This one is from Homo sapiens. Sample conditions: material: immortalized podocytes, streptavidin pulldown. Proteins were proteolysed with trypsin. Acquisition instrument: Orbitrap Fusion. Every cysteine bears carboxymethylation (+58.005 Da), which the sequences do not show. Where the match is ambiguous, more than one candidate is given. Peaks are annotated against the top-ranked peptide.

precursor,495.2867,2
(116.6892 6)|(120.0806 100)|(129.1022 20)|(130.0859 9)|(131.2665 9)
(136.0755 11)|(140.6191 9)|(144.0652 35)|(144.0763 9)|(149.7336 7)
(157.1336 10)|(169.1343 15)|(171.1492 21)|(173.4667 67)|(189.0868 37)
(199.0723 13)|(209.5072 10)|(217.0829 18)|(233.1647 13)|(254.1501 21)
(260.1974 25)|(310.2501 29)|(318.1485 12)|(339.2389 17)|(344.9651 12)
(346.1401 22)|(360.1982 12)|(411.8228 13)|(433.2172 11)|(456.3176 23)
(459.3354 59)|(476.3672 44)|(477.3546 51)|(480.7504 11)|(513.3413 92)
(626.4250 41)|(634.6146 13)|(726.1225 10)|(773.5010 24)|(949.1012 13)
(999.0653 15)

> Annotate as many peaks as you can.
y2 260.1974; y4 456.3176; y5 513.3413; y6 626.4250; y7 773.5010; b2 217.0829; y1-H2O 129.1022; y1-NH3 130.0859; b2-H2O 199.0723; b3-H2O 346.1401; a2 189.0868; internal-GPV 254.1501; imm. F 120.0806

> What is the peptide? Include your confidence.
DTFLGPVLK - secure, 99%